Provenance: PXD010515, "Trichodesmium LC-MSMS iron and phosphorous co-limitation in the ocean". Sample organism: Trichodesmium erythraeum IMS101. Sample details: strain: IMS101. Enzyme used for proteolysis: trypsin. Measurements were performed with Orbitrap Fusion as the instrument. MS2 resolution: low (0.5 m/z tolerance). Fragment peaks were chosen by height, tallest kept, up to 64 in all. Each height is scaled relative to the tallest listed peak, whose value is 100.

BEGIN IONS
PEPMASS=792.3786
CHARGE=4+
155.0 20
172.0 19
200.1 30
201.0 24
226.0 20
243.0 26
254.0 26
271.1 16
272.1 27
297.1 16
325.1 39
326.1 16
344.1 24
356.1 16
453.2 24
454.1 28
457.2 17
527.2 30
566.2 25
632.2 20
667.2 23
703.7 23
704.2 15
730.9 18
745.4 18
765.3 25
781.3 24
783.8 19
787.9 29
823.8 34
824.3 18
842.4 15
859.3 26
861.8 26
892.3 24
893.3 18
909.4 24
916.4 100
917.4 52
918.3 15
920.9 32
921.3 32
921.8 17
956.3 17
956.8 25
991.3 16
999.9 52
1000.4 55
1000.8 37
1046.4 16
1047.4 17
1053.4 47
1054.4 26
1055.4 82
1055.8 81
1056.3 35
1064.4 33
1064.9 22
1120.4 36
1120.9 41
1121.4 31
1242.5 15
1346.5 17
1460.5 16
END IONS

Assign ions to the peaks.
632.2 (y5), 745.4 (y6 +L), 859.3 (y7 +N), 916.4 (y8 +G), 1053.4 (y9 +H), 527.2 (y9^2), 1460.5 (y12 +DEY), 730.9 (y12^2), 823.8 (y14^2 +SV), 892.3 (y15^2 +H), 921.3 (y16^2 +G), 956.8 (y17^2 +A), 1000.4 (y18^2 +S), 1064.4 (y19^2 +Q), 1120.9 (y20^2 +L), 861.8 (y23^3 +TNQ), 200.1 (b2 +QA), 271.1 (b3 +A), 842.4 (y7-NH3), 254.0 (b3-NH3), 325.1 (b4-NH3), 453.2 (b5-H2O), 454.1 (b5-NH3), 566.2 (b6-H2O), 781.3 (b8-H2O), 909.4 (b9-H2O), 172.0 (a2), 243.0 (a3), 667.2 (b7-H2O or y18^3), 787.9 (p-H2O^4), 917.4 (y8 13C), 1054.4 (y9 13C)

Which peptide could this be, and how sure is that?
QAAAELTNQLQSAGHSVDEYHGNLNQSQR
P(correct): 0.99
Close rivals: nothing close

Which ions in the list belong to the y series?
y5, y6, y7, y8, y9, y12, y14, y15, y16, y17, y18, y19, y20 and y23.

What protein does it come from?
RNA helicase (Tery_3732, Q10Y86), residues 260 to 288.

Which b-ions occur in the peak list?
b2 and b3.